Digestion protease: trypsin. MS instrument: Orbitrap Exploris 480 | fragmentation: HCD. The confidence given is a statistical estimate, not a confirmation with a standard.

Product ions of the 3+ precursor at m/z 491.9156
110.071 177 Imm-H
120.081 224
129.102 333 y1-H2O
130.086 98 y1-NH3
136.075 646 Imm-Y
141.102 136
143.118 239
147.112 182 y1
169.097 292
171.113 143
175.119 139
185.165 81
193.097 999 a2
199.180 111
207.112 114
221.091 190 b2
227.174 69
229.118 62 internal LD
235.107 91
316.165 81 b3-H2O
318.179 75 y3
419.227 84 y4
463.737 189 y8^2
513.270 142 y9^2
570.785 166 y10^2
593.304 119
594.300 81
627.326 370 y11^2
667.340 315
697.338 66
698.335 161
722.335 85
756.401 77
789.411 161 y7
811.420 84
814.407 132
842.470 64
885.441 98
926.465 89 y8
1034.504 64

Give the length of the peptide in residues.
Residues: 13.

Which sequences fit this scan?
- GYLDVHEQLTGNK	99%

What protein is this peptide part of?
GFO/IDH/MocA family oxidoreductase protein (pRL110485, Q1M5Q1, Rhizobium johnstonii), residues 293 to 305 (not unique: other genes encoding it, 14).

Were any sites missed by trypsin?
It has none.

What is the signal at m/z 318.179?
m/z 318.179 is y3: the last 3 residues (GNK), charge 1+.